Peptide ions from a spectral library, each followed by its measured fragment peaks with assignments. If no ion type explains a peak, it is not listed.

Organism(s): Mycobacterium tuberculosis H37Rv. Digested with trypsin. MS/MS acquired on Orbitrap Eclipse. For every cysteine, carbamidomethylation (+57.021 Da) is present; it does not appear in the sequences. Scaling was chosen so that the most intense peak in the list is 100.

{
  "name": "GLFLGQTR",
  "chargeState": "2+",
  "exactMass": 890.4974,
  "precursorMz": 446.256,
  "ions": [[120.081, 81, "imm(F)"], [143.118, 39, "a2"], [158.092, 9, "y1-NH3"], [171.113, 11, "b2"], [175.119, 46, "y1"], [259.139, 6, "y2-NH3"], [318.182, 9, "b3"], [461.248, 100, "y4"], [574.332, 57, "y5"], [721.399, 49, "y6"]]
}
Assignment confidence: 0.98

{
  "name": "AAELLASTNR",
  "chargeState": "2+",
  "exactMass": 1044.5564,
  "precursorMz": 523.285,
  "ions": [[115.086, 18, "a2"], [143.081, 27, "b2"], [158.092, 11, "y1-NH3"], [175.119, 41, "y1"], [272.124, 44, "b3"], [367.198, 13, "b4-H2O"], [385.210, 16, "b4"], [390.210, 8, "y3"], [477.242, 40, "y4"], [548.280, 100, "y5"], [661.364, 88, "y6"], [774.448, 40, "y7"], [903.492, 16, "y8"]]
}
Assignment confidence: 0.99